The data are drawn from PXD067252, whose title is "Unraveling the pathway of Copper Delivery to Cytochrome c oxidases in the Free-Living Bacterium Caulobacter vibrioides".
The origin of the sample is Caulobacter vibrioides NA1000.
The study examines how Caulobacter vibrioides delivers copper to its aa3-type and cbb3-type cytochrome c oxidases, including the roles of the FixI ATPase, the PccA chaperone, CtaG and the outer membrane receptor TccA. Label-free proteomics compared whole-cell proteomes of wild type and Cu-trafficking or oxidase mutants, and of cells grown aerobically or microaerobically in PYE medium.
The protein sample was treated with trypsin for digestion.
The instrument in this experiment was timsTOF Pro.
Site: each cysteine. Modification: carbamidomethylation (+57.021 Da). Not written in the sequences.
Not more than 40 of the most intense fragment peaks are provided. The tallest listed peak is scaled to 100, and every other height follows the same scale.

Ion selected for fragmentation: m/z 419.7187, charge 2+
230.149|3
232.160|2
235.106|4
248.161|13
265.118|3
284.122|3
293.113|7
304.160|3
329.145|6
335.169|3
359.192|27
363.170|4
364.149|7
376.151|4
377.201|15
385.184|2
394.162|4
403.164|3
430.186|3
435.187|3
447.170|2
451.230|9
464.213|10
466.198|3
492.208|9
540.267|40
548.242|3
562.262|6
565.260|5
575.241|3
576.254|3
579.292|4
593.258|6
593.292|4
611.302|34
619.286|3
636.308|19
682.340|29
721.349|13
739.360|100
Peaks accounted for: 248.161 = y2, 377.201 = y3, 540.267 = y4, 611.302 = y5, 682.340 = y6, 739.360 = y7, 230.149 = y2-H2O, 359.192 = y3-H2O, 593.292 = y5-H2O, 721.349 = y7-H2O, 235.106 = int(AY), 265.118 = int(YE-CO), 293.113 = int(YE), 364.149 = int(AYE), 376.151 = int(YET-H2O), 394.162 = int(YET), 435.187 = int(AAYE)
Best match: VGAAYETK
How sure: 99%
Mods: none | Formula: C37H59N9O13 | Calculated mass: 837.4232 Da | Matched intensity: 73% | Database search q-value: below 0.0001 | From protein: Uncharacterized protein (CCNA_00519, A0A0H3C615) | Protein positions: 85-92 | Species: Caulobacter vibrioides